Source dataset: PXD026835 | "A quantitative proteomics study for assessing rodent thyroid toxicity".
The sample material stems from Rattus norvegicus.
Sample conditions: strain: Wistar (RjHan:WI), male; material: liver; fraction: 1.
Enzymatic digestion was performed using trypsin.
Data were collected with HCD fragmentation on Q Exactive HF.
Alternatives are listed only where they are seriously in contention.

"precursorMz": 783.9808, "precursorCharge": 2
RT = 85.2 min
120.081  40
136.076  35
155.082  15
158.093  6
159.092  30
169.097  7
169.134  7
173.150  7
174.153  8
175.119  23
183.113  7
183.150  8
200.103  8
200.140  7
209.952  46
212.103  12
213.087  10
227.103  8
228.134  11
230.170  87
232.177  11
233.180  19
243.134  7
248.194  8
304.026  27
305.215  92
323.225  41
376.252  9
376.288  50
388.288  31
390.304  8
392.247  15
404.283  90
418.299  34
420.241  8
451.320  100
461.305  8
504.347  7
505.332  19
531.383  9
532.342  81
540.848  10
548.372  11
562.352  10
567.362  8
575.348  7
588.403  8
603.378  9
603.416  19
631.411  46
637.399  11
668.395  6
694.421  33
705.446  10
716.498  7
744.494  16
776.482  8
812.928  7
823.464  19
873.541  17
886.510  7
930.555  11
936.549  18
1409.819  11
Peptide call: (tmtpro)-VQVLEGWK(tmtpro)
Estimated confidence: near certain
PTMs: a TMTpro tag on the N-terminus and a TMTpro tag on K8
Molecular formula: C61[13C]14H121N13[15N]4O18
Calculated mass: 1565.9427 Da
Intensity explained: 49%
Bond coverage: 7 of 7
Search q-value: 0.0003
Source protein: NAD(P)H dehydrogenase [quinone] 1 (Nqo1, P05982)
Location: 202-209
Taxon: Rattus norvegicus
Precursor neutral mass: 1565.947 Da
Residues the ladder does not order: none
Fragment ions:
m/z 159.092: Imm-W
m/z 200.140: internal QV-CO
m/z 228.134: internal QV
m/z 243.134: internal LE
m/z 305.215: tag ion
m/z 376.288: a1
m/z 404.283: b1
m/z 451.320: y1
m/z 504.347: a2
m/z 532.342: b2
m/z 603.416: a3
m/z 631.411: b3
m/z 637.399: y2
m/z 694.421: y3
m/z 716.498: a4
m/z 744.494: b4
m/z 823.464: y4
m/z 873.541: b5
m/z 930.555: b6
m/z 936.549: y5